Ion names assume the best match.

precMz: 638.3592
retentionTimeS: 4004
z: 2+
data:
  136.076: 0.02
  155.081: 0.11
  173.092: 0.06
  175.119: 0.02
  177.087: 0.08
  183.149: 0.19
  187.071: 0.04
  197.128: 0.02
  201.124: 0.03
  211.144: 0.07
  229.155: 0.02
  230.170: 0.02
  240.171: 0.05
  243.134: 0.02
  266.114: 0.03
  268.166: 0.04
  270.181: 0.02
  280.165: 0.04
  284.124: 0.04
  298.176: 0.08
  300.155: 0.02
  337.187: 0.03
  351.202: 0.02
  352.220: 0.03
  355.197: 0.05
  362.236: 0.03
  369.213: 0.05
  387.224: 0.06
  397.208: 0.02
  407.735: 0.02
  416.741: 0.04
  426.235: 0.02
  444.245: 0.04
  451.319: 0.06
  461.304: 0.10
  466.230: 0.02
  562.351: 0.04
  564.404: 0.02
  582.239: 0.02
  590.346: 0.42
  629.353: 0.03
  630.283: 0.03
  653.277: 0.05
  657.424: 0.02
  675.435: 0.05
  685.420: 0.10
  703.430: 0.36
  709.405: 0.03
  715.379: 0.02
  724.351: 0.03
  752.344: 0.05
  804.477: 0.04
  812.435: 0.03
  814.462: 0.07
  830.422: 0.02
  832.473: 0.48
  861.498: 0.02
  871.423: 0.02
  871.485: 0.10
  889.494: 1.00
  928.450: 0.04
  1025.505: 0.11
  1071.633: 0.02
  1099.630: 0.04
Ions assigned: y2 +SA = 177.087, y4 +PL = 387.224, y5 +G = 444.245, b1 +[+304.2071]-G = 362.236, b2 +V = 461.304, b3 +E = 590.346, b4 +I = 703.430, b5 +E = 832.473, b6 +G = 889.494, b8 +PL = 1099.630, y4-H2O = 369.213, y5-H2O = 426.235, b4-H2O = 685.420, b5-H2O = 814.462, b6-H2O = 871.485, a3 = 562.351, a4 = 675.435, a5 = 804.477, a6 = 861.498, a8 = 1071.633, precursor-H2O++ = 629.353, internal GP = 155.081, internal PL-CO = 183.149, internal EG = 187.071, internal LS = 201.124, internal PL = 211.144, internal EI = 243.134, internal EGP-H2O = 266.114, internal GPL = 268.166, internal PLS-H2O = 280.165, internal EGP = 284.124, internal PLS = 298.176, internal IEG = 300.155, internal GPLS = 355.197, internal IEGP = 397.208
Potential peptides:
  [+304.2071]-GVEIEGPLSA - 99%
Modifications: a TMTpro tag on the N-terminus
Chemical formula: C50[13C]7H95N11[15N]2O19
Bonds covered: 7 of 9
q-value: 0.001
Protein's organism: Mus musculus
Neutral mass: 1274.704 Da
Cleavage: one end was not made by the enzyme
Order not shown by the fragments: P7-L8, S9-A10

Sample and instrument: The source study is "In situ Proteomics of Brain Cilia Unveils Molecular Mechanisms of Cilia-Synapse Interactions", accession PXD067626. Sampled organism(s): Mus musculus. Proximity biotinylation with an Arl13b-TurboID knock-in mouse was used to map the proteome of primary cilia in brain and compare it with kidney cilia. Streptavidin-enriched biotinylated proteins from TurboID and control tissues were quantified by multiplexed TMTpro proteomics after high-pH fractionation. The sample: extract: streptavidin-enriched biotinylated proteins; fraction: fraction 2. The digest was prepared with trypsin. MS/MS fragmentation: HCD.